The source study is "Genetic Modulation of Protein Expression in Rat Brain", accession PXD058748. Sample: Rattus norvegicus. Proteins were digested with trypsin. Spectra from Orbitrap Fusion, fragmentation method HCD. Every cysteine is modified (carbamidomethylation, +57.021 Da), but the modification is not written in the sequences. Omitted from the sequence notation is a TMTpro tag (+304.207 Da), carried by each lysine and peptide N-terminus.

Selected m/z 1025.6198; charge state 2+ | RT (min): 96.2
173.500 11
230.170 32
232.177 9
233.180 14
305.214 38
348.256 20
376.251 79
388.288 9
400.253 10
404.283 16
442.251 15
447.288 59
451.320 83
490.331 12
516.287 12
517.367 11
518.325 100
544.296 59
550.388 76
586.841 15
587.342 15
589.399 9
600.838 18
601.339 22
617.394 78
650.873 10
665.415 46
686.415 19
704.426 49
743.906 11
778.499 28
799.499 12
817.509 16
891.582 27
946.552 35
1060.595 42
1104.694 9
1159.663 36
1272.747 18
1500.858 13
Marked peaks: {"y1": 451.320, "y2": 550.388, "y3": 665.415, "y4": 778.499, "y5": 891.582, "y7": 1104.694, "b1": 376.251, "b2": 447.288, "b3": 518.325, "b4": 617.394, "b5": 704.426, "b6": 817.509, "b7": 946.552, "b8": 1060.595, "b9": 1159.663, "b10": 1272.747, "b12": 1500.858, "b5-H2O": 686.415, "b6-H2O": 799.499, "a1": 348.256, "a3": 490.331, "a4": 589.399, "cleaved tag": 305.214}
Candidates, best first:
- AAAVSLENVLLDVK (prob. 99%)
Molecular formula: C80[13C]14H162N18[15N]4O27 | Theoretical neutral mass: 2049.2331 Da | Matched intensity: 76% | Bonds covered: 13 of 13